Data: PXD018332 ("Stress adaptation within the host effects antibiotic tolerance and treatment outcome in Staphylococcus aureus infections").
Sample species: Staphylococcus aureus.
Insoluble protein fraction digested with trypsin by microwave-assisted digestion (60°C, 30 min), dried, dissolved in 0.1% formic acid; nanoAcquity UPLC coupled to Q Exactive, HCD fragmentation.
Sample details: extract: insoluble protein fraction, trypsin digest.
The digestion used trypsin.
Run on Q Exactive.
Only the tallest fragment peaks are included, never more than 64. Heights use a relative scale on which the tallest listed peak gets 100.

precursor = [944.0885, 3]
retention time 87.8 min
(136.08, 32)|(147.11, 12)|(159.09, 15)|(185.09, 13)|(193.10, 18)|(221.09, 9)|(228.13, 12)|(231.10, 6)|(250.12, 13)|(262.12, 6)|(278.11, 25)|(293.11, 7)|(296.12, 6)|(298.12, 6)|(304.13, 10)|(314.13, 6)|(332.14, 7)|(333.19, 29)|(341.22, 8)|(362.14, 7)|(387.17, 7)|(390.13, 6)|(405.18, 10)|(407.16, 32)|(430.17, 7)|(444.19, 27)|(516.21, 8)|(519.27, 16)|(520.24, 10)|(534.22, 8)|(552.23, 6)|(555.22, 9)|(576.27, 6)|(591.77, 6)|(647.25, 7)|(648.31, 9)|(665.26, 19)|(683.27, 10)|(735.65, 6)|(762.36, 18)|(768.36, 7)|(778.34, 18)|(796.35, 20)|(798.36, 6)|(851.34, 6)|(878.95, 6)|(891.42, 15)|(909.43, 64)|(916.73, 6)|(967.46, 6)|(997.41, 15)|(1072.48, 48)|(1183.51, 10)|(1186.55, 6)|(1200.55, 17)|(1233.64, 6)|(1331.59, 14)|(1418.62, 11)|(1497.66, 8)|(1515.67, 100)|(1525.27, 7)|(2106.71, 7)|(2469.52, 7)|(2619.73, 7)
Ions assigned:
147.11	y1 +K
333.19	y2 +W
519.27	y3 +W
648.31	y4 +E
762.36	y5 +N
1072.48	y7 +YF
1200.55	y8 +Q
1331.59	y9 +M
1418.62	y10 +S
1515.67	y11 +P
221.09	b2 +GY
552.23	b5 +TTE
683.27	b6 +M
796.35	b7 +L
909.43	b8 +I
1186.55	b10 +NY
1183.51	y8-NH3
591.77	y8-H2O++
1497.66	y11-H2O
304.13	b3-H2O
405.18	b4-H2O
534.22	b5-H2O
665.26	b6-H2O
778.34	b7-H2O
891.42	b8-H2O
193.10	a2
768.36	a7
185.09	internal PS
228.13	internal IN
231.10	internal TE
250.12	internal NY-CO
262.12	internal FN
278.11	internal NY
293.11	internal YE
296.12	internal EPS-H2O
314.13	internal EPS
332.14	internal TTE
341.22	internal LIN
362.14	internal TEM
407.16	internal NYE
430.17	internal NEW
444.19	internal PSMQ
520.24	internal INYE
136.08	immonium Y
159.09	immonium W
Match: GYTTEMLINYEPSMQYFNEWWK
Reliability: almost certain, 99%
Modifications: none; Formula: C132H180N28O38S2; Calculated mass: 2829.2455 Da; Share of listed intensity explained: 85%; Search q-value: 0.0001